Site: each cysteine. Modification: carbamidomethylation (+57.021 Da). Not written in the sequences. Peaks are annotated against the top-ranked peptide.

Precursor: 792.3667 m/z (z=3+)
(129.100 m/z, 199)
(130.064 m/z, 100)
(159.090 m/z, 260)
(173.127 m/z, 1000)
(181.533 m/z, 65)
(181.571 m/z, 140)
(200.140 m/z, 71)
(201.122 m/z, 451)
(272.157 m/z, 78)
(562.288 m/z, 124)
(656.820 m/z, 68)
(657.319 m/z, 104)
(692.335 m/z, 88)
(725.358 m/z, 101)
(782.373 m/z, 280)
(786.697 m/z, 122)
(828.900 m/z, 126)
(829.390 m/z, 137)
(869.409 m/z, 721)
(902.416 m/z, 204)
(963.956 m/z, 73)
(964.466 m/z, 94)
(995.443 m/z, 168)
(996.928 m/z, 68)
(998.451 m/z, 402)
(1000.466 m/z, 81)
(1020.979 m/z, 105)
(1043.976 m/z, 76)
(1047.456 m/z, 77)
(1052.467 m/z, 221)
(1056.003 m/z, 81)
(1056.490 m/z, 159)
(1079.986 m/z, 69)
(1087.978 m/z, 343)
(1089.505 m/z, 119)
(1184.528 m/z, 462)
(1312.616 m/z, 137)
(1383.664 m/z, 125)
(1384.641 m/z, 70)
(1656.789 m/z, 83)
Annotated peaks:
- imm. W, 159.090
- a2, 173.127
- int. AK, 200.140
- b2, 201.122
- b3, 272.157
- y5, 562.288
- y11^2+, 656.820
- y11^2+ iso1, 657.319
- y12^2+, 692.335
- y6, 725.358
- y7, 782.373
- prec-NH3^3+, 786.697
- y14^2+, 828.900
- y8, 869.409
- y15^2+, 902.416
- y16^2+, 995.443
- y9, 998.451
- y17-NH3^2+, 1043.976
- y17^2+, 1052.467
- y18^2+, 1087.978
- y10, 1184.528
- y11, 1312.616
- y12, 1383.664
- y14, 1656.789
Peptide call: SLANWM(ox)CLAKWESGYNTRAT
Conf.: 99%
Molecular formula: C103H155N29O32S2
Error: -2.2 ppm
Bond coverage: 13 of 19
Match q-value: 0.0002
Protein match: Lysozyme C (LYZ, P61626)
Measured neutral mass: 2374.078 Da
Order not fixed by the main ion series: S1-L2, C7-L8, N16-T20

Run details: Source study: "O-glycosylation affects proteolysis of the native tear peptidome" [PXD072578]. The sample analysed here came from Homo sapiens. Sample conditions: material: tear fluid; extract: endogenous peptides (10 kDa filtrate). The peptides went into the measurement without being digested by a protease. Peptides were fragmented with HCD and the spectra were recorded on Orbitrap Eclipse.